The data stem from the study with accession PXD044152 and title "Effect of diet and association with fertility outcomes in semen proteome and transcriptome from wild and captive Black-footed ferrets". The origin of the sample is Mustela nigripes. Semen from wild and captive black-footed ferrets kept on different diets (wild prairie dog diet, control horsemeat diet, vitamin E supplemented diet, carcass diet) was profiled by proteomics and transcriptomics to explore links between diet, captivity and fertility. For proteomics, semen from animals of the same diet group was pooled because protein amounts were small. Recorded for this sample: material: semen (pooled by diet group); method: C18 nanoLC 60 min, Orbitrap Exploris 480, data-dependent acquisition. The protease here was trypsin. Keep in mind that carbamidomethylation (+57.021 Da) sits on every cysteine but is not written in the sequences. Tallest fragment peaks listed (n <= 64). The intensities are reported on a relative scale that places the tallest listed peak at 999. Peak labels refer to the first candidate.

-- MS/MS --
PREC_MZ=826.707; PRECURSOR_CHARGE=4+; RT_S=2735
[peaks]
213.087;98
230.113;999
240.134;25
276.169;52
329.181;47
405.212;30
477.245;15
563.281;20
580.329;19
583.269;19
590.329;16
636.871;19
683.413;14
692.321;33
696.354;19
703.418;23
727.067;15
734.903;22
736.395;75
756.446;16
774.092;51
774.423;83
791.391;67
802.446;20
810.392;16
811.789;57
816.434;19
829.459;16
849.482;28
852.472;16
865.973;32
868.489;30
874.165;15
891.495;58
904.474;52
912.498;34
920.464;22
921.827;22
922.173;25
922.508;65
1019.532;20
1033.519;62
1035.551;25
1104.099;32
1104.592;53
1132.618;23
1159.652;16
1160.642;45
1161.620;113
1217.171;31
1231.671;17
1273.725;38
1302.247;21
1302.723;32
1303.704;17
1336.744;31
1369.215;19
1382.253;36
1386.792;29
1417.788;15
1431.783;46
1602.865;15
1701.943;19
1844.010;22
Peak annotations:
- 230.113: y(2)
- 329.181: y(3)
- 276.169: b(2)
- 405.212: b(3)
- 563.281: b(5)
- 692.321: b(6)
- 791.391: b(7)
- 904.474: b(8)
- 1033.519: b(9)
- 1161.620: b(10)
- 734.903: b(13)(2+)
- 816.434: b(14)(2+)
- 865.973: b(15)(2+)
- 1844.010: b(16)
- 922.508: b(16)(2+)
- 1035.551: b(18)(2+)
- 1104.099: b(19)(2+)
- 736.395: b(19)(3+)
- 1160.642: b(20)(2+)
- 774.092: b(20)(3+)
- 1217.171: b(21)(2+)
- 811.789: b(21)(3+)
- 1273.725: b(22)(2+)
- 849.482: b(22)(3+)
- 1302.247: b(23)(2+)
- 868.489: b(23)(3+)
- 1382.253: b(24)(2+)
- 921.827: b(24)(3+)
- 1431.783: b(25)(2+)
- 213.087: y(2)-17
- 477.245: int(LPEH)
- 590.329: int(PEHIL)
- 683.413: int(PPIYVL)
- 774.423: b(20)(3+) M+1
- 1104.592: b(19)(2+) M+1
Plausible peptides:
#1 FKESAEVIEKPPIYVLPEHILLGCVIVPN 99%
PTMs: only the fixed ones; Chemical formula: C155H247N35O42S; Intensity explained: 80%; Bond coverage: 22 of 28; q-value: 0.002; Protein: WAP domain-containing protein (M3Z1Q0); Protein positions: 7-35; Cleavage: one end was not made by the enzyme; Stretches of unproven order: F1-K2, S4-A5, P11-I13, P17-E18, P28-N29